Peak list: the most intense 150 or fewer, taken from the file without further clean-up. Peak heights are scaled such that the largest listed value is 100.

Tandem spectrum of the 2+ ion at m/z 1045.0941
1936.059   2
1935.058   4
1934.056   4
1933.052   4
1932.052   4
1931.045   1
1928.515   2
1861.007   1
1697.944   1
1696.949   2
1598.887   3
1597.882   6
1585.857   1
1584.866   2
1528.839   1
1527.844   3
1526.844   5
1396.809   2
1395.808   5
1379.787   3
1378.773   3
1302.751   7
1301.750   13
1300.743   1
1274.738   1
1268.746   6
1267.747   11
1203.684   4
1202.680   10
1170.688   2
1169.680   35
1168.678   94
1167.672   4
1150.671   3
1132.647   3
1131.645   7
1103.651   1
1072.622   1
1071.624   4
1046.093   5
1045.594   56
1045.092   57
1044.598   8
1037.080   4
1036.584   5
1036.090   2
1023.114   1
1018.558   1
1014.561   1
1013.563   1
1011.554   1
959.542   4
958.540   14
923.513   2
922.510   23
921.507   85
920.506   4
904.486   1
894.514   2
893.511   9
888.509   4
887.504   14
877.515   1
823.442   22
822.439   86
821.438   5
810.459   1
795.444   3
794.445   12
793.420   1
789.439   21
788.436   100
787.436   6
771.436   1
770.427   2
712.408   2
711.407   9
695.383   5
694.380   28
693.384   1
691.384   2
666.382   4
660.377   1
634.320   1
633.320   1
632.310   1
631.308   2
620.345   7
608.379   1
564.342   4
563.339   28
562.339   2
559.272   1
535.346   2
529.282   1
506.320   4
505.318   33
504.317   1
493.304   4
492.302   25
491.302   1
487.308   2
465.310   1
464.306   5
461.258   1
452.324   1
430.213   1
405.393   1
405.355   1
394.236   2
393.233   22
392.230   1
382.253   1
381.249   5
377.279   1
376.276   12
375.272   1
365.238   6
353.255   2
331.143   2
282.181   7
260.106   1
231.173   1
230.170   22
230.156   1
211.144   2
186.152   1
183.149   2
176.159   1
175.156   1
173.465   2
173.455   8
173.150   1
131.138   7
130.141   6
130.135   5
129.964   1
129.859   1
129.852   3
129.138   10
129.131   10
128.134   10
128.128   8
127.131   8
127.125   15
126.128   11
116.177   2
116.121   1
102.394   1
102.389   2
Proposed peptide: (+229.16)-YVAMQVPIAVPADEK(+229.16) (confidence 0.99)
PTMs: a TMT 6/10/11-plex tag on the N-terminus and a TMT 6/10/11-plex tag on K15 | Formula: C90[13C]8H159N19[15N]2O26S | Calculated mass: 2088.1695 Da | Mass error: +2.0 ppm | Share of listed intensity explained: 90% | From protein: Isoform 3 of Calcium-binding tyrosine phosphorylation-regulated protein (CABYR, O75952-3) | Taxon: Homo sapiens | Precursor neutral mass: 2088.174 Da | Order not shown by the fragments: none
Ion assignments: y5 (788.436), y9 (1168.678), b5 (822.439), b6 (921.507), precursor^2+ (1045.092), precursor^2+ isotope (1045.594), y9 isotope (1169.680), y2 (505.318), b3 (563.339), b4 (694.380), b2 (492.302), b6 isotope (922.510), b5 isotope (823.442), b1 (393.233), whole tag (230.170), y5 isotope (789.439), reporter ion (127.125), y6 (887.504), y7 (958.540), b10 (1301.750), y1 (376.276), a5 (794.445), reporter ion (126.128), y10 (1267.747), reporter ion (129.131), b9 (1202.680), reporter ion (129.138), reporter ion (128.134), a6 (893.511), reporter ion (128.128), reporter ion (127.131), b10 isotope (1302.751), reporter ion (131.138), b8 (1131.645), int PIA (282.181), y3 (620.345), y13 (1597.882), reporter ion (130.141), a1 (365.238), y10 isotope (1268.746), b4 isotope (695.383), precursor-17^2+ (1036.584), a2 (464.306), reporter ion (130.135), y12 (1526.844), y11 (1395.808), precursor^2+ 2nd isotope (1046.093), int VPIA (381.249), b9 isotope (1203.684), b3 isotope (564.342), y7 isotope (959.542), b2 isotope (493.304), y6 isotope (888.509), a4 (666.382), precursor-17^2+ isotope (1037.080), y8 (1071.624), y2 isotope (506.320), b8 isotope (1132.647), a5 isotope (795.444), y9-18 (1150.671), y13 isotope (1598.887), y12 isotope (1527.844), y11-17 (1378.773), y11-17 isotope (1379.787), y9 2nd isotope (1170.688), y11 isotope (1396.809), b13 (1584.866), a6 isotope (894.514), a3 (535.346), y14 (1696.949), int PI-28 (183.149), precursor-18^2+ (1036.090), b1 isotope (394.236), int PI (211.144), y2-18 (487.308), y5-18 (770.427), int AMQ (331.143), b6 2nd isotope (923.513), y4 (691.384), y1 isotope (377.279), y8 isotope (1072.622), b13 isotope (1585.857), whole tag isotope (231.173), int MQ (260.106), a8 (1103.651), b7 (1018.558), a2 isotope (465.310), y14 isotope (1697.944), y5-18 isotope (771.436), int VAMQ (430.213), int VPIA isotope (382.253), b6-17 (904.486), y12 2nd isotope (1528.839)

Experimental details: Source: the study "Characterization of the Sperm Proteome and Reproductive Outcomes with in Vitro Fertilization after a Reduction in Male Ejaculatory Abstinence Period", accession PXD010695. The sample was taken from Homo sapiens. Recorded for this sample: material: sperm from semen; clinical group: normal. The enzyme used for digestion was trypsin. MS2 spectra: HCD, acquired on Orbitrap Fusion.